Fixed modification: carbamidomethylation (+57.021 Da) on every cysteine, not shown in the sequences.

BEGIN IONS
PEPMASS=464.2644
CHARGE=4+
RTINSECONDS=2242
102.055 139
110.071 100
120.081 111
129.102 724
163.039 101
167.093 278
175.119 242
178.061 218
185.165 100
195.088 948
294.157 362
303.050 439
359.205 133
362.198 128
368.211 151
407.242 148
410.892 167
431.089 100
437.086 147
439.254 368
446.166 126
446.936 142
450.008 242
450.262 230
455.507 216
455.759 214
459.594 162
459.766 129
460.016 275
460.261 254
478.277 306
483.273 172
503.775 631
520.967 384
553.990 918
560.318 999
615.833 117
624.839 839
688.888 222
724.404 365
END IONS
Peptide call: GHVLAKELEAFREAKR 99%
Elemental formula: C82H136N26O23 | Precursor error: +0.7 ppm | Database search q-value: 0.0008 | Protein: Insulin-like growth factor 2 (IGF2, P01344) | Residues: 139-154 | Observed mass: 1853.028 Da
Labelled peaks:
102.055  imm E
110.071  imm H
120.081  imm F
167.093  a(2)
175.119  y(1)
195.088  b(2)
294.157  b(3)
359.205  b(7)-H2O++
368.211  b(7)++
407.242  b(4)
439.254  y(7)++
450.008  y(15)++++
450.262  y(15)++++ isotope
459.594  y(11)+++
459.766  precursor-H2O++++
460.016  precursor-H2O++++ isotope
478.277  b(5)
483.273  y(12)+++
503.775  y(8)++
520.967  y(13)+++
553.990  y(14)+++
560.318  y(9)++
615.833  y(10)-H2O++
624.839  y(10)++
688.888  y(11)++
724.404  y(12)++

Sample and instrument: The sample is from Homo sapiens. Conditions of this sample: genotype: CPE knockout. The peptides under study were measured in the absence of a protease digestion step. Recorded on Orbitrap Exploris 480.